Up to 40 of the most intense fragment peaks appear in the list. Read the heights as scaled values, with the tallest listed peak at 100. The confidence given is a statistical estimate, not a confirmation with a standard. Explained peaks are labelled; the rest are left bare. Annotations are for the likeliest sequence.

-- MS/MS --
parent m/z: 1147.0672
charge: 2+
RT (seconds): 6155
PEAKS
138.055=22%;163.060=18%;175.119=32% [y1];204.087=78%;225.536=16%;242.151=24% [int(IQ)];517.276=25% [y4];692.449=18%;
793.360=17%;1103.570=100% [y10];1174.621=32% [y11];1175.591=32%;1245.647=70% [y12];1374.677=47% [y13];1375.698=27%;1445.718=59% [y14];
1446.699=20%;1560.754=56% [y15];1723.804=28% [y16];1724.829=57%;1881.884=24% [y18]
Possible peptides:
1) GLIQSAYDAEAAGSSLLENIDR, probability 0.90
PTMs: none; Mass error: -1.5 ppm; Share of listed intensity explained: 62%; From protein: Uncharacterized protein (LOC101246947, A0A3Q7HNB6); Protein positions: 281-302; Organism: Solanum lycopersicum; Precursor neutral mass: 2292.120 Da

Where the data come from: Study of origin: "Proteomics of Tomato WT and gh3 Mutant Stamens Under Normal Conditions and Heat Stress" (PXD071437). Organism(s): Solanum lycopersicum. Sample details: strain: Micro-Tom; material: stamens from 10 mm floral buds. enzyme=trypsin. Instrument: Q Exactive.